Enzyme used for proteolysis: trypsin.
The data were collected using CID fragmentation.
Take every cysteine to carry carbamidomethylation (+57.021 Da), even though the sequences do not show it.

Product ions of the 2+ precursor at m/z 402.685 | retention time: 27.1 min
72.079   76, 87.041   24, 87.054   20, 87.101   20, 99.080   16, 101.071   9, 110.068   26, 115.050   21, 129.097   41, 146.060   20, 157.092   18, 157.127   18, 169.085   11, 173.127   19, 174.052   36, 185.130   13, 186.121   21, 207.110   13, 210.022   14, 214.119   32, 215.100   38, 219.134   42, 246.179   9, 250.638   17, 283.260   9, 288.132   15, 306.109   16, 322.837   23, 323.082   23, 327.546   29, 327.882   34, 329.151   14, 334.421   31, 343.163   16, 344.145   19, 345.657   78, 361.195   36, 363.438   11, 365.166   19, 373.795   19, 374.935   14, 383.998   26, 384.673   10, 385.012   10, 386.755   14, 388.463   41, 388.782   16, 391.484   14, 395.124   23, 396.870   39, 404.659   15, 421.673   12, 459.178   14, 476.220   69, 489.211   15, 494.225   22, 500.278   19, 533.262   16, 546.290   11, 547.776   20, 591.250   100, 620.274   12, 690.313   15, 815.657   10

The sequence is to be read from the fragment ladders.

The precursor ion at m/z 402.685 carries charge 2+, so its neutral mass is 803.355 Da.

Starting from water plus a proton (19.018), the y series reads from the C-terminus:
y2 361.195: +342.177 = a gap that may be R + W (this step gives no order)
y3 476.220: +115.025 = D
y4 591.250: +115.030 = D
y5 690.313: +99.063 = V
Step from the last y ion to MH+: 114.05 = a mass that would fit N, or G + G

Start at 1.007 (a proton) and follow the b series from the N-terminus:
b 115.050: +114.043 = a mass that would fit N, or G + G
b 214.119: +99.069 = V
b 329.151: +115.032 = D
Step from the last b ion to MH+ less water: 457.20 = a stretch of undetermined residues

These steps get as far as <114.043>VDD<342.177>, leaving the gaps open.

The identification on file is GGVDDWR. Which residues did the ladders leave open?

114.043 Da is GG, whose residues add up to 114.043.
342.177 Da is WR, whose residues add up to 342.180.
Total: 803.356 Da calculated, 803.355 Da from the precursor.

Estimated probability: 90%
Explained peaks: y2 = 361.195 | y3 = 476.220 | y4 = 591.250 | y5 = 690.313 | y5++ = 345.657 | b2 = 115.050 | b3 = 214.119 | b4 = 329.151 | y6-H2O++ = 365.166 | a2 = 87.054 | a3 = 186.121 | imm. V = 72.079